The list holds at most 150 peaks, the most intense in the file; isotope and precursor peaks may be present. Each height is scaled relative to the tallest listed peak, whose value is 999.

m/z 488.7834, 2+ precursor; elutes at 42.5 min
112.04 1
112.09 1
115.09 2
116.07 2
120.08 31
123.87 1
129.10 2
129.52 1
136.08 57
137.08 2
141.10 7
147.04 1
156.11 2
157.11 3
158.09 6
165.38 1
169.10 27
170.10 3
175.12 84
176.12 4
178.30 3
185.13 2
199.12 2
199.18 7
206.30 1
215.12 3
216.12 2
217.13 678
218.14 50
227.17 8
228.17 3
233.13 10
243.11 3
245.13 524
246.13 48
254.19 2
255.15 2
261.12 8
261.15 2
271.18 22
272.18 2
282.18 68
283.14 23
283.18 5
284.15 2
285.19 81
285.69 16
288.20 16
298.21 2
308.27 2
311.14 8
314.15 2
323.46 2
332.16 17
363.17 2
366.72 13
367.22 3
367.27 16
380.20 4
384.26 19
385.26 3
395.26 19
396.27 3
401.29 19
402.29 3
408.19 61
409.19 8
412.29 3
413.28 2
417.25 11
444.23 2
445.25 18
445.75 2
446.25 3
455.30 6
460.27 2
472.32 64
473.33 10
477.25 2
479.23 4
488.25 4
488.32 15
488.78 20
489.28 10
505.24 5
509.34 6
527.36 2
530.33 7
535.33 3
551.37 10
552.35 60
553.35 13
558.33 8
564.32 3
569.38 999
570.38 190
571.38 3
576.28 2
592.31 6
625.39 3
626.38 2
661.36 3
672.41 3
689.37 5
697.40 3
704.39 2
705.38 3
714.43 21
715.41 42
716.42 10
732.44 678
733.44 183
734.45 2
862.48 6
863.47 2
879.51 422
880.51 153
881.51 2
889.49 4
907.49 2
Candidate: PFYPALIR
Estimated confidence: 99%
Formula: C49H73N11O10
Monoisotopic mass: 975.5542 Da
Mass error: -2.0 ppm
Explained intensity: 96%
Bond coverage: 7 of 7
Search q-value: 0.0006
From protein: Nucleoside diphosphate kinase, mitochondrial (NME4, O00746)
Position in protein: 92-99
Stretches of unproven order: none
Marked peaks: imm R-NH3 at 112.09, imm F at 120.08, imm Y at 136.08, imm Y iso1 at 137.08, int PA-CO at 141.10, y1-H2O at 157.11, y1-NH3 at 158.09, int PA at 169.10, int PA iso1 at 170.10, y1 at 175.12, y1 iso1 at 176.12, int AL at 185.13, int LI-CO at 199.18, a2 at 217.13, a2 iso1 at 218.14, int LI at 227.17, int YP-CO at 233.13, b2 at 245.13, b2 iso1 at 246.13, int YP at 261.12, y2-NH3 at 271.18, y2-NH3 iso1 at 272.18, int PAL at 282.18, int FY-CO at 283.14, int PAL iso1 at 283.18, int FY-CO iso1 at 284.15, y5 2+ at 285.19, y5 2+ iso1 at 285.69, y2 at 288.20, int ALI at 298.21, int FY at 311.14, int YPA at 332.16, y6 2+ at 366.72, y6 2+ iso1 at 367.22, a3 at 380.20, y3-NH3 at 384.26, y3-NH3 iso1 at 385.26, int PALI at 395.26, int PALI iso1 at 396.27, y3 at 401.29, y3 iso1 at 402.29, b3 at 408.19, b3 iso1 at 409.19, int YPAL at 445.25, int YPAL iso1 at 446.25, y4-NH3 at 455.30, y4 at 472.32, y4 iso1 at 473.33, a4 at 477.25, int FYPA at 479.23, precursor 2+ at 488.78, precursor 2+ iso1 at 489.28, b4 at 505.24, y5-NH3 at 552.35, y5-NH3 iso1 at 553.35, y5 at 569.38, y5 iso1 at 570.38, y5 iso2 at 571.38, b5 at 576.28, b6 at 689.37, y6-NH3 at 715.41, y6-NH3 iso1 at 716.42, y6 at 732.44, y6 iso1 at 733.44, y6 iso2 at 734.45, y7-NH3 at 862.48, y7 at 879.51, y7 iso1 at 880.51, y7 iso2 at 881.51

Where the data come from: This sample is of Homo sapiens origin. Experimental condition: strain: HEK293T; material: cells; treatment: bait: NME4. Enzyme used for proteolysis: trypsin. Fragmentation by HCD; spectra measured on Q Exactive HF.